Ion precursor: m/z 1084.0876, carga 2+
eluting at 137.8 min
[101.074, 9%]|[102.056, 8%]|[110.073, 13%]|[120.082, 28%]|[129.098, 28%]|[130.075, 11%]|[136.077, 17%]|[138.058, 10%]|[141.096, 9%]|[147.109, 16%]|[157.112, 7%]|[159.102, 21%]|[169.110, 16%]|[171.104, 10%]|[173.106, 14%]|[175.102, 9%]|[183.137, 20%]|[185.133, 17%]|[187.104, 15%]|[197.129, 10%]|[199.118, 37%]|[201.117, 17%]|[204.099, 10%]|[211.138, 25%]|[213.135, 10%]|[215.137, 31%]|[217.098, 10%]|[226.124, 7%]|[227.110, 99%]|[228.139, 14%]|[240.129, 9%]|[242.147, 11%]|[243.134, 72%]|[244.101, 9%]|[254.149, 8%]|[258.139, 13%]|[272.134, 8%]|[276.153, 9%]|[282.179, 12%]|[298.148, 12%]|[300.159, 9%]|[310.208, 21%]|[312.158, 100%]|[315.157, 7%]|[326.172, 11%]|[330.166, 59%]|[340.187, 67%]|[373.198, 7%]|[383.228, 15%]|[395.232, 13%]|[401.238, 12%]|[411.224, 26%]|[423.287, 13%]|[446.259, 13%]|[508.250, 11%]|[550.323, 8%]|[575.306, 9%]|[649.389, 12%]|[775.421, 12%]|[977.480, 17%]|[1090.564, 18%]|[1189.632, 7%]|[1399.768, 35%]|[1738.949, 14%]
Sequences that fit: {"IESVPELPLVISDSIEGIEK": "near certain"}
Molecular formula: C97H163N21O34
Monoisotopic mass: 2166.1671 Da
Mass error: -3.0 ppm
Explained intensity: 43%
Measured neutral mass: 2166.161 Da
Identified fragments:
[101.074, 9%] (unknown)|[102.056, 8%] (imm. E)|[110.073, 13%] (unknown)|[120.082, 28%] (unknown)|[129.098, 28%] (unknown)|[130.075, 11%] (unknown)|[136.077, 17%] (unknown)|[138.058, 10%] (unknown)|[141.096, 9%] (unknown)|[147.109, 16%] (unknown)|[157.112, 7%] (unknown)|[159.102, 21%] (unknown)|[169.110, 16%] (unknown)|[171.104, 10%] (unknown)|[173.106, 14%] (unknown)|[175.102, 9%] (unknown)|[183.137, 20%] (unknown)|[185.133, 17%] (unknown)|[187.104, 15%] (unknown)|[197.129, 10%] (unknown)|[199.118, 37%] (unknown)|[201.117, 17%] (unknown)|[204.099, 10%] (unknown)|[211.138, 25%] (unknown)|[213.135, 10%] (unknown)|[215.137, 31%] (a2)|[217.098, 10%] (unknown)|[226.124, 7%] (unknown)|[227.110, 99%] (unknown)|[228.139, 14%] (unknown)|[240.129, 9%] (unknown)|[242.147, 11%] (unknown)|[243.134, 72%] (b2)|[244.101, 9%] (unknown)|[254.149, 8%] (unknown)|[258.139, 13%] (unknown)|[272.134, 8%] (unknown)|[276.153, 9%] (y2)|[282.179, 12%] (unknown)|[298.148, 12%] (unknown)|[300.159, 9%] (unknown)|[310.208, 21%] (unknown)|[312.158, 100%] (b3-H2O)|[315.157, 7%] (unknown)|[326.172, 11%] (int(VPE))|[330.166, 59%] (b3)|[340.187, 67%] (int(PEL))|[373.198, 7%] (unknown)|[383.228, 15%] (unknown)|[395.232, 13%] (unknown)|[401.238, 12%] (unknown)|[411.224, 26%] (b4-H2O)|[423.287, 13%] (unknown)|[446.259, 13%] (y4)|[508.250, 11%] (unknown)|[550.323, 8%] (int(PELPL))|[575.306, 9%] (y5)|[649.389, 12%] (int(PELPLV))|[775.421, 12%] (y7)|[977.480, 17%] (y9)|[1090.564, 18%] (y10)|[1189.632, 7%] (y11)|[1399.768, 35%] (y13)|[1738.949, 14%] (y16)

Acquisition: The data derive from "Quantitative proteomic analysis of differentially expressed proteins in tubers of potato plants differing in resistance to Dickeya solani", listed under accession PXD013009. The analysed material came from Solanum tuberosum. The study compares tuber proteomes of potato cultivars and diploid Solanum hybrid clones that are highly resistant or susceptible to the soft-rot bacterium Dickeya solani. Tubers were wounded and inoculated with bacteria, mock-inoculated with water, or left intact, and sampled 8 hours later for label-free proteomics. Experimental condition: material: tuber tissue. Cleaved with trypsin. MS used: Q Exactive.